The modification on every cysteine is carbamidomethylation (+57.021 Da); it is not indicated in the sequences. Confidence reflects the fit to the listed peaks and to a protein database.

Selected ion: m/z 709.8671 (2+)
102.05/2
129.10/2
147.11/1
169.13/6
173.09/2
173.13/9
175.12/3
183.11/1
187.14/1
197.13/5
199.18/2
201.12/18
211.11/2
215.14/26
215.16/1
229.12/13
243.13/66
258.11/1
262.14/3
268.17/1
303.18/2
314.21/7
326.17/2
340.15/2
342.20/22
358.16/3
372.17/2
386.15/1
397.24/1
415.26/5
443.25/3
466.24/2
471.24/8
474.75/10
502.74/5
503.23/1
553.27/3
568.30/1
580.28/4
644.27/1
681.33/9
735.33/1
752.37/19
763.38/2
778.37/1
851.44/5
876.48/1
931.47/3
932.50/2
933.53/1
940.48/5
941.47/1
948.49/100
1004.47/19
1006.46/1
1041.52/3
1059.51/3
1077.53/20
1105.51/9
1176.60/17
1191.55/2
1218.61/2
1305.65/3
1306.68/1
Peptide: IEVEPVATNYQR
How sure: 99%
Modified residues: none; Chemical formula: C62H99N17O21; Theoretical neutral mass: 1417.7201 Da; Precursor error: -0.3 ppm; Matched intensity: 75%; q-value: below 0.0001; Observed mass: 1417.720 Da
Peak labels: immonium E 102.05 | int(PV-CO) 169.13 | int(AT) 173.09 | y1 175.12 | int(PV) 197.13 | int(EV-H2O) 211.11 | a2 215.14 | int(EV) 229.12 | b2 243.13 | int(PVA) 268.17 | y2 303.18 | a3 314.21 | int(VEP) 326.17 | int(EVE-H2O) 340.15 | b3 342.20 | int(EVE) 358.16 | y3 466.24 | b4 471.24 | y8(2+) 474.75 | b5 568.30 | y4 580.28 | y5 681.33 | y6 752.37 | y7 851.44 | y8-NH3 931.47 | y8 948.49 | y9 1077.53 | y10 1176.60 | y11 1305.65
Apparently also in the isolation window: SLITPEM[Oxidation]QAAVDK, charge 2, m/z 709.86; its peaks: y1 147.11 | b2 201.12 | y2 262.14 | b4 415.26 | y7 778.37 | y9 1004.47 | y10 1105.51

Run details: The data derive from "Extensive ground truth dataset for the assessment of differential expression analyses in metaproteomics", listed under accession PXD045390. A ground-truth metaproteomics dataset built to benchmark statistical methods for differential protein abundance. Six microbes were grown in biological quadruplicate under one or two conditions (temperature, light, medium, or closely related strains) and their peptides were mixed at defined ratios into three background matrices (mouse feces, sterile corn root, gnotobiotic mouse feces), giving 13 mixes of different complexity in quadruplicate; pure cultures were also measured. Digested with trypsin. For these measurements the instrument was Orbitrap Exploris 480 and fragmentation was done by HCD.